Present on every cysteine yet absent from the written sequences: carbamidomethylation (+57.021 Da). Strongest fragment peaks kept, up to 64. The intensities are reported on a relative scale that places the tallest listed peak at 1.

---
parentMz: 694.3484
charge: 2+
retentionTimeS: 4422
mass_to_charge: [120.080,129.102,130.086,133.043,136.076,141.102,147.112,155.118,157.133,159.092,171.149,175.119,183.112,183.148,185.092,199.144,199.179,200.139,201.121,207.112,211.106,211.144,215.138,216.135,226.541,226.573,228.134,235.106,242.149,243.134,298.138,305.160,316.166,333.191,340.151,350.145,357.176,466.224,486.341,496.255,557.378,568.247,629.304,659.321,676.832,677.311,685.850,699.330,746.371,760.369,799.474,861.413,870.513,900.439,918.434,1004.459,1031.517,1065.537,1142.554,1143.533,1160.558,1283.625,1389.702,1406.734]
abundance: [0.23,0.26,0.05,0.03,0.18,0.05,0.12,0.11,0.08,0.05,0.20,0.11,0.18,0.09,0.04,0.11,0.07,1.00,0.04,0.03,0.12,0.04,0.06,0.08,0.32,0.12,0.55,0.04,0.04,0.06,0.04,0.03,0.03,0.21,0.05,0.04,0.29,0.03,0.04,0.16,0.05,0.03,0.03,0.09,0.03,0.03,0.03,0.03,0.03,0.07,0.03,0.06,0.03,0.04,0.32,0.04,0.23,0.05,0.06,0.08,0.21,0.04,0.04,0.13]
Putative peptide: NLELGTTYYWK (99%)
Share of listed intensity explained: 60%
Bonds covered: 9 of 10
Source protein: Fibronectin type-III domain-containing protein (Ferpe_1845, H9UEF3)
Specificity: one end was not made by the enzyme
Peak labels:
129.102: y1-H2O
130.086: y1-NH3
136.076: immonium Y
147.112: y1
159.092: immonium W
200.139: a2
211.106: b2-NH3
215.138: LE-CO internal
228.134: b2
243.134: LE internal
316.166: y2-NH3
333.191: y2
340.151: b3-NH3
357.176: b3
496.255: y3
659.321: y4
760.369: y5
861.413: y6
918.434: y7
1031.517: y8
1142.554: y9-H2O
1143.533: y9-NH3
1160.558: y9

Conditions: The sample material stems from Fervidobacterium pennivorans DSM 9078. Sample details: strain: DSM 9078; genome: CP003260. The digestion used trypsin. These spectra were measured on Orbitrap Exploris 480.